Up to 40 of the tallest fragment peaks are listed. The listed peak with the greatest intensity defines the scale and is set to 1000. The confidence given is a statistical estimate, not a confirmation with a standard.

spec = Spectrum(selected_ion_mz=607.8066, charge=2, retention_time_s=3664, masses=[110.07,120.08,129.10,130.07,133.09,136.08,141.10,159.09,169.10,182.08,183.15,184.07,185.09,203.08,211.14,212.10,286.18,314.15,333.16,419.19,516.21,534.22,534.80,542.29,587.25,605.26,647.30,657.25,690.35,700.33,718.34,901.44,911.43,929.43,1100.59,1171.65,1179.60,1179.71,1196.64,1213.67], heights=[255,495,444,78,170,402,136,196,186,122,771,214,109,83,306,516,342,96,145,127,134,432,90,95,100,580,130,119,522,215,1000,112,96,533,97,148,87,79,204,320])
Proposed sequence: APSFSDIPNPIG
Confidence: 0.90
PTMs: none
Bonds covered: 4 of 11
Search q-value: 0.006
Protein match: Alpha-S1-casein (CSN1S1, P02662)
Position in protein: 191-202
Residues the ladder does not order: A1-P2, S3-D6, P8-N9, P10-G12
Peaks accounted for: [(120.08, "imm F"), (141.10, "a2"), (169.10, "b2"), (286.18, "y3"), (419.19, "int(PSFS)"), (534.22, "int(PSFSD)"), (587.25, "b6-18"), (605.26, "b6"), (647.30, "int(PSFSDI)"), (690.35, "a7"), (700.33, "b7-18"), (718.34, "b7"), (901.44, "a9"), (911.43, "b9-18"), (929.43, "b9")]

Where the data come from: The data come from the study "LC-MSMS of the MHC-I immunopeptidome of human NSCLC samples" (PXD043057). Taxonomy: Homo sapiens. The sample: material: lung tumor tissue; clinical group: non-small cell lung carcinoma; extract: MHC class I immunoprecipitation (W6/32), eluted peptides. Peptides analyzed as is, no protease digest. Instrument for these spectra: orbitrap.